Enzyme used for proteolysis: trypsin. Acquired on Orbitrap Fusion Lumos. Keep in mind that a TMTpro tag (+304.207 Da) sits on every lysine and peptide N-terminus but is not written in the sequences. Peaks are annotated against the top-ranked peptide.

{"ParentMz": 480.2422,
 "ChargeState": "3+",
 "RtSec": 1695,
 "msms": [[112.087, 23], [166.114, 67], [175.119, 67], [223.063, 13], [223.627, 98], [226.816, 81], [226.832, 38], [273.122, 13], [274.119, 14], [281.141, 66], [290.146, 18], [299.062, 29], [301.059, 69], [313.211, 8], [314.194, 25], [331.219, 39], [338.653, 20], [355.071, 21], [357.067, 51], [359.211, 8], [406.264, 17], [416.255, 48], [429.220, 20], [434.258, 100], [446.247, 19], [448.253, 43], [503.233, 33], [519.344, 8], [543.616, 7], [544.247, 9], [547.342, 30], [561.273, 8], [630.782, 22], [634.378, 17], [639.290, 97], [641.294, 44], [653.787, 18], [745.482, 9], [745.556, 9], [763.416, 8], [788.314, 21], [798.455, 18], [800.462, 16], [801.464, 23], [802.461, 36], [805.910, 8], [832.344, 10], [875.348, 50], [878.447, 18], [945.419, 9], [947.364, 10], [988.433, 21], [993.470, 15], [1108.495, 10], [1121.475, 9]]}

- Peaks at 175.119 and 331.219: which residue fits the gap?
  The match is arginine (R): gap 156.100, residue mass 156.101.

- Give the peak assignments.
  {"y1": 175.119, "y2": 331.219, "y2^2+": 166.114, "y3": 446.247, "y3^2+": 223.627, "y4": 561.273, "y4^2+": 281.141, "y5^2+": 338.653, "y8^2+": 503.233, "b1": 434.258, "b2": 547.342, "b3": 634.378, "b4": 763.416, "b5": 878.447, "b6": 993.470, "b7": 1108.495, "y2-H2O": 313.211, "y2-NH3": 314.194, "y3-NH3": 429.220, "y4-NH3": 544.247, "y6-NH3": 788.314, "y7-NH3": 875.348, "y8-NH3": 988.433, "a1": 406.264, "a2": 519.344, "immonium R-NH3": 112.087}

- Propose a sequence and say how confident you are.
  EISEDDDRR (confidence 99%)

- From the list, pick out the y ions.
  y1, y2, y3, y4, y5 and y8.

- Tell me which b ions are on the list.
  b1, b2, b3, b4, b5, b6 and b7.